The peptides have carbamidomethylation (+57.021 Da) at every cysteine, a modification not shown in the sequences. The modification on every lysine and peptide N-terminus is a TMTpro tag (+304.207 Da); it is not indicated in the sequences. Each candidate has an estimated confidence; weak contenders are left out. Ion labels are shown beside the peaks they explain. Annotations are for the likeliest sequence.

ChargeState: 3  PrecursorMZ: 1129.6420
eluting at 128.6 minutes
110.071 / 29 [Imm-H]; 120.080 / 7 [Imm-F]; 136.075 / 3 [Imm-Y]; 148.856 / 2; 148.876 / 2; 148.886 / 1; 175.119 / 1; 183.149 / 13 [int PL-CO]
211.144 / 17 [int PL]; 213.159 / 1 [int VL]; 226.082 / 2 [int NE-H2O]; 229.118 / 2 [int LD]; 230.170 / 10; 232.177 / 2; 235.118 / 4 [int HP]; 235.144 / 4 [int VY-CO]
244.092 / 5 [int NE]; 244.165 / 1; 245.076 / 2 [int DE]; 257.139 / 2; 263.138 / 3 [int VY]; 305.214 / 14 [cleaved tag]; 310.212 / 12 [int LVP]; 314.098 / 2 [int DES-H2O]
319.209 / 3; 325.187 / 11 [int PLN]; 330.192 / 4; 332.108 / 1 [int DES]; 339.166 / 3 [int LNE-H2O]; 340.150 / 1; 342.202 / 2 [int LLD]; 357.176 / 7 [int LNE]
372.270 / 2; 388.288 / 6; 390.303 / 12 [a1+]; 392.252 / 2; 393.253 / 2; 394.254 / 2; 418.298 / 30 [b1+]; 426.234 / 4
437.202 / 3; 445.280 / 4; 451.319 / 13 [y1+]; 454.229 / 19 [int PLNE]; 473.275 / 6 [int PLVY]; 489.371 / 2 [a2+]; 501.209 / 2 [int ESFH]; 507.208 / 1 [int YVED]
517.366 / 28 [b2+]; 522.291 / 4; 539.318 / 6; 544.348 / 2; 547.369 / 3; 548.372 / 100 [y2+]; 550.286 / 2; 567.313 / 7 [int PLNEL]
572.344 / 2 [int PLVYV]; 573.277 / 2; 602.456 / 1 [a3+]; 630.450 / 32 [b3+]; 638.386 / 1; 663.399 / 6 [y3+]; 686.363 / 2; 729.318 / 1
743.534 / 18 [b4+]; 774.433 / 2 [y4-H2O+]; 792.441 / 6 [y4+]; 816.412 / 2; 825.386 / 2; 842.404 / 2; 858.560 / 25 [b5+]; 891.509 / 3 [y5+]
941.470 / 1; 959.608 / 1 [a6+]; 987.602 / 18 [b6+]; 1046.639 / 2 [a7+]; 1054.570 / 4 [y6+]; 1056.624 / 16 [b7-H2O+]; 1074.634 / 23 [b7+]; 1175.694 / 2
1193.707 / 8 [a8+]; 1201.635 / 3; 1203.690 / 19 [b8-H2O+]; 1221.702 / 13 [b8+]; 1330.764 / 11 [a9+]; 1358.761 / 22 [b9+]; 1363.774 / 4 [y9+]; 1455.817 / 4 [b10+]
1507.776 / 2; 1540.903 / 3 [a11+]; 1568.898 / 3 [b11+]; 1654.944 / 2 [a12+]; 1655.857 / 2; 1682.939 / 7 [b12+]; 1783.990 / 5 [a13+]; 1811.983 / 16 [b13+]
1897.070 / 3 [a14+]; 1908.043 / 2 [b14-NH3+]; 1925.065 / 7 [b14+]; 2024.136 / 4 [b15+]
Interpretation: IVLLDESFHPLNELVPLVYVEDPK [0.99]
Modifications: only the fixed ones
Monoisotopic mass: 3385.9034 Da
Precursor error: +0.2 ppm
Explained intensity: 88%
Cleavages seen: 21 of 23
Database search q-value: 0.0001
Measured neutral mass: 3385.904 Da

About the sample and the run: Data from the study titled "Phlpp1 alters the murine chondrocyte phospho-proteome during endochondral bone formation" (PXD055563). Derived from Mus musculus. The sample: material: chondrocytes; extract: total protein (unenriched); fraction: 12. Digested with trypsin. The instrument in this experiment was Orbitrap Fusion Lumos.